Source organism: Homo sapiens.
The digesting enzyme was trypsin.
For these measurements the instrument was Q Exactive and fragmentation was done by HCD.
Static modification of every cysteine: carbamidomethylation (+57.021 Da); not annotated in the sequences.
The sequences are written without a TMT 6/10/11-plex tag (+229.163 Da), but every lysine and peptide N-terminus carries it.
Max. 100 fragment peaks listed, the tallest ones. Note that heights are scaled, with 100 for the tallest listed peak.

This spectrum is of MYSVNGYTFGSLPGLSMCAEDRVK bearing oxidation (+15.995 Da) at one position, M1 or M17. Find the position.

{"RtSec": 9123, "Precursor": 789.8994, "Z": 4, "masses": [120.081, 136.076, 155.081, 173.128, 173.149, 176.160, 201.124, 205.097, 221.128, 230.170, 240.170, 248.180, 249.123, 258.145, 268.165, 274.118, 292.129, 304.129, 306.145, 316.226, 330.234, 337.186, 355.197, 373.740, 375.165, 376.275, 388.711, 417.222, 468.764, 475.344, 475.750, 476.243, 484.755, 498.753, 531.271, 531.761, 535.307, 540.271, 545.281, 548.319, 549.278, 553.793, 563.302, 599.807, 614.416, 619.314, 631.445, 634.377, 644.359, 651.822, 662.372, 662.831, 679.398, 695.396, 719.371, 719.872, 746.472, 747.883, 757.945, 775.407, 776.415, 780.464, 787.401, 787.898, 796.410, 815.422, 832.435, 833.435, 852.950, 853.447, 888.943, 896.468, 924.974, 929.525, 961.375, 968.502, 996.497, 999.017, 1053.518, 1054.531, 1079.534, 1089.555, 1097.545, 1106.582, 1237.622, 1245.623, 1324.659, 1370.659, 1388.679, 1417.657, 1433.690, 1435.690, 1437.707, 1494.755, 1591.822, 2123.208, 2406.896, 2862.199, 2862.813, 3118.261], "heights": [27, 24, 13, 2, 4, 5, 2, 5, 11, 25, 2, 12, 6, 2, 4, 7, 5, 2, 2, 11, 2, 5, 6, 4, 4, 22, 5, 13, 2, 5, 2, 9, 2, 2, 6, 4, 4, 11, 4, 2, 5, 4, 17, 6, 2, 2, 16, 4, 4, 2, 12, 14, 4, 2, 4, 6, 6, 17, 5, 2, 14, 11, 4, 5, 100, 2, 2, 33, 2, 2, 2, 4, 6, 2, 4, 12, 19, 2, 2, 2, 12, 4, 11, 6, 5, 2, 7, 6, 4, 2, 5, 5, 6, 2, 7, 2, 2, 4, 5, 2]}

Site: M1. Peptide: M(ox)YSVNGYTFGSLPGLSMCAEDRVK. When tested against y9^2 at 662.831, y11^2 at 747.883 and y12^2 at 796.410, the placement at M1 holds and the placement at M17 does not.

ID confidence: 90%
Matched peaks: 796.410 [y12^2], 833.435 [b6-CH4SO], 120.081 [Imm-F], 230.170 [cleaved tag], 136.076 [Imm-Y], 376.275 [y1], 996.497 [b7-CH4SO], 747.883 [y11^2], 563.302 [b3-CH4SO], 631.445 [y3], 776.415 [b5-CH4SO], 662.831 [y9^2], 155.081 [int(PG)], 662.372 [b4-CH4SO], 316.226 [y3^2], 1097.545 [b8-CH4SO], 540.271 [b2], 221.128 [int(TF-CO)], 1324.659 [y9], 274.118 [int(FGS-H2O)], 1591.822 [y12], 924.974 [y15^2], 1106.582 [y7], 531.271 [y12^3], 249.123 [int(TF)], 355.197 [int(GSLP)], 719.872 [y10^2 M+1], 746.472 [y4], 1237.622 [y8], 205.097 [int(FG)], 292.129 [int(FGS)], 787.898 [y12-NH3^2], 475.344 [y2], 787.401 [y12-H2O^2], 268.165 [int(LPG)], 545.281 [y7-NH3^2], 553.793 [y7^2], 896.468 [y14^2], 1089.555 [y7-NH3], 719.371 [y10^2], 373.740 [y4^2], 853.447 [y13^2 M+1], 201.124 [int(SL)], 258.145 [int(GSL)], 852.950 [y13^2], 173.128 [int(SL-CO)], 1494.755 [y11], 614.416 [y3-NH3], 619.314 [y8^2], 929.525 [y6-NH3], 306.145 [int(TFG)]